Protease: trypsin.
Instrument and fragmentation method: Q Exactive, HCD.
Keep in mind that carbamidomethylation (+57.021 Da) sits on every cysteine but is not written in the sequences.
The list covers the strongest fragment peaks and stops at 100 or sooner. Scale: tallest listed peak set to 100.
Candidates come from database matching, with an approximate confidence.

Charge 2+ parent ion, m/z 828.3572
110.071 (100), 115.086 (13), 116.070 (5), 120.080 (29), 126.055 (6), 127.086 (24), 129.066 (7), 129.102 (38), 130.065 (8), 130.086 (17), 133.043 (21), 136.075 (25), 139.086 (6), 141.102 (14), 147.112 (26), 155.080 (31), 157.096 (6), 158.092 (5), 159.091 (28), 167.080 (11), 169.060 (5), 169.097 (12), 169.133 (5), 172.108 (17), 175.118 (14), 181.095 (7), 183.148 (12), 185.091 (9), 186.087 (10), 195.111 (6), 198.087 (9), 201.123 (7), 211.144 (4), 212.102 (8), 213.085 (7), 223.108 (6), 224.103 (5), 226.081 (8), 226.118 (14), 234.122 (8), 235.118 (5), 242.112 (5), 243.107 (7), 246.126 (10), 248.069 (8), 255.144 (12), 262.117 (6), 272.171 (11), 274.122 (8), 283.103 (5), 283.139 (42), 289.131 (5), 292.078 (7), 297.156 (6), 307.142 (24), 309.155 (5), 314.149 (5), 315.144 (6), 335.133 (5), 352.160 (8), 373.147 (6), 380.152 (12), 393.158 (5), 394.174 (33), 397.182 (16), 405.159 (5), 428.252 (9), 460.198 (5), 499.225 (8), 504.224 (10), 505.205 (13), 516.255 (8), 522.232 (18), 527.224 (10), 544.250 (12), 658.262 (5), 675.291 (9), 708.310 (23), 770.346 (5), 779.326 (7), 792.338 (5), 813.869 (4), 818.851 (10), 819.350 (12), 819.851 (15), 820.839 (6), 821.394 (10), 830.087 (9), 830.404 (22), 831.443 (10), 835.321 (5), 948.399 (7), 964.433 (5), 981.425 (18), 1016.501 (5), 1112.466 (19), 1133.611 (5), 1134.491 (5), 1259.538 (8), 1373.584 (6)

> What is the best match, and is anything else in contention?
PGQNFMCLWQSCK, very strong, 99%

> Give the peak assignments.
120.080  imm. F
127.086  a2
129.102  y1-18
130.086  y1-17
133.043  imm. C(cam)
147.112  y1
155.080  b2
158.092  int(GQ-28)
159.091  imm. W
186.087  int(GQ)
234.122  int(NF-28)
243.107  int(QN)
246.126  int(CL-28)
248.069  int(SC)
255.144  a3
262.117  int(NF)
274.122  int(CL)
283.139  b3
289.131  y2-18
292.078  int(MC)
307.142  y2
315.144  int(WQ)
380.152  b4-17
393.158  int(NFM)
394.174  y3
397.182  b4
405.159  int(MCL)
460.198  int(CLW)
504.224  y4-18
505.205  y4-17
516.255  a5
522.232  y4
527.224  b5-17
544.250  b5
658.262  b6-17
675.291  b6
708.310  y5
819.350  parent-18^2
819.851  parent-17^2
821.394  y6
835.321  b7
948.399  b8
981.425  y7
1112.466  y8
1134.491  b9
1259.538  y9
1373.584  y10

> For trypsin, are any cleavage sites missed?
Zero.